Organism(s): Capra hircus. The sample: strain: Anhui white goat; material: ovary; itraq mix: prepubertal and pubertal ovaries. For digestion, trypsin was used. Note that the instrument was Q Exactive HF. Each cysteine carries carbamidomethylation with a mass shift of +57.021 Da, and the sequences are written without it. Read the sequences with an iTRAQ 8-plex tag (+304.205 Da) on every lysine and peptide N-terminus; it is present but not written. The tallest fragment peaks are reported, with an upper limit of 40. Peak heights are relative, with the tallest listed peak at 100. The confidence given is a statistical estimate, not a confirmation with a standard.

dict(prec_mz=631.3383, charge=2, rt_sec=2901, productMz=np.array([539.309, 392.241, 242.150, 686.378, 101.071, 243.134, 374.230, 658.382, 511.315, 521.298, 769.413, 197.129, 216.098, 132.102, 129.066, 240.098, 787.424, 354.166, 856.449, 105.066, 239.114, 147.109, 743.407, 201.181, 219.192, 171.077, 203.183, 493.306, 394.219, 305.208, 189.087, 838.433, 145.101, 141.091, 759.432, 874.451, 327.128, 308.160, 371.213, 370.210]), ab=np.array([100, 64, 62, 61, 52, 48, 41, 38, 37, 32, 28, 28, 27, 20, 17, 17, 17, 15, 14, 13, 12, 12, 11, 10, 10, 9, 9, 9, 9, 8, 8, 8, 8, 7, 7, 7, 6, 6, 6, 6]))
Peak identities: 132.102 y(1), 392.241 b(1), 539.309 b(2), 686.378 b(3), 787.424 b(4), 874.451 b(5), 242.150 y(2)-H2O, 243.134 y(2)-NH3, 521.298 b(2)-H2O, 769.413 b(4)-H2O, 856.449 b(5)-H2O, 511.315 a(2), 658.382 a(3), 759.432 a(4), 189.087 internal TS, 216.098 internal SQ, 101.071 imm. Q, 305.208 cleaved tag
Candidate peptides:
* SFFTSQQL [0.99]
Mods: only the fixed ones | Molecular formula: C51[13C]7H88N13[15N]O17 | Share of listed intensity explained: 70% | Bond coverage: 6 of 7 | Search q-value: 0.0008 | Measured neutral mass: 1260.662 Da | Residues whose order the peaks leave open: none